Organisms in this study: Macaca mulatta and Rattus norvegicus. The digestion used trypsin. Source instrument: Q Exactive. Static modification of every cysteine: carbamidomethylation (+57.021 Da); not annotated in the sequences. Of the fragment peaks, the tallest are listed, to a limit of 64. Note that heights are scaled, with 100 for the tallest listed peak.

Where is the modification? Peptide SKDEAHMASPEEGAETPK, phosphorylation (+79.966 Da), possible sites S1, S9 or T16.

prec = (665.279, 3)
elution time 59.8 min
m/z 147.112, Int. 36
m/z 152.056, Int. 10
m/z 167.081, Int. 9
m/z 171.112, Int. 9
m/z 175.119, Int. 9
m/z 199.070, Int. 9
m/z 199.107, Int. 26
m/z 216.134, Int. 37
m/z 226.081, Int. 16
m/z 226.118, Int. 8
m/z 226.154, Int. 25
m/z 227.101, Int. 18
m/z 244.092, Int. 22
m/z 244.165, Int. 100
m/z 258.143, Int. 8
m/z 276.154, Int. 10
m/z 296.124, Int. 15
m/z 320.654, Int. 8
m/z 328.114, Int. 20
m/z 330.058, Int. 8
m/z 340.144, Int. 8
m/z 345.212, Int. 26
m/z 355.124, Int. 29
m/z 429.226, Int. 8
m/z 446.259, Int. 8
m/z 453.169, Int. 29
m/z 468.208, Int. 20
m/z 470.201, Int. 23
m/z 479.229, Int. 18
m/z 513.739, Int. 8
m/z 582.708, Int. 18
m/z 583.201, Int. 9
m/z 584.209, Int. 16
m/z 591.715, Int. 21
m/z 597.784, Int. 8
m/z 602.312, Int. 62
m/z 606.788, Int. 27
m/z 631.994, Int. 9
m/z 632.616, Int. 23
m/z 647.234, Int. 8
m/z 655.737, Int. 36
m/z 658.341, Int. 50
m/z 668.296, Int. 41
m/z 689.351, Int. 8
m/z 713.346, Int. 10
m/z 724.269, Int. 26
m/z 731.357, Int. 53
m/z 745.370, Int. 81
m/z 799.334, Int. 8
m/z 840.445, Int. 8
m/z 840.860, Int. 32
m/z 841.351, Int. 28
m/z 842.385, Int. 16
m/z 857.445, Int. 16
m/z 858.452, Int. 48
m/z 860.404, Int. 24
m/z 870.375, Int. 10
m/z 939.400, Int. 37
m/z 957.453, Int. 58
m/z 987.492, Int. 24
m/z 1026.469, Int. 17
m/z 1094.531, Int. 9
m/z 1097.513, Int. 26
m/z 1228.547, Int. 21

Site: S9. Peptide: SKDEAHMAS[Phospho]PEEGAETPK. Compatible with y6 at 602.312, y7 at 731.357 and y9 at 957.453: S9. Not compatible: T16. Evidence: b2 at 216.134, b6 at 668.296 and b8 at 870.375. Fits S9. Does not fit S1.

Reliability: confident, 99%
Annotation: 147.112: y1, 199.107: b2-NH3, 216.134: b2, 226.154: y2-H2O, 227.101: PE internal, 244.165: y2, 340.144: AHM internal, 345.212: y3, 453.169: DEAH internal, 470.201: b9-H3PO4++, 479.229: y9++, 513.739: y10-H3PO4++, 602.312: y6, 632.616: parent-H3PO4+++, 668.296: b6, 713.346: y7-H2O, 731.357: y7, 799.334: b7, 840.860: y16-H3PO4++, 842.385: y8-H2O, 860.404: y8, 870.375: b8, 939.400: b9-H3PO4, 957.453: y9, 1026.469: y10-H3PO4, 1097.513: y11-H3PO4, 1228.547: y12-H3PO4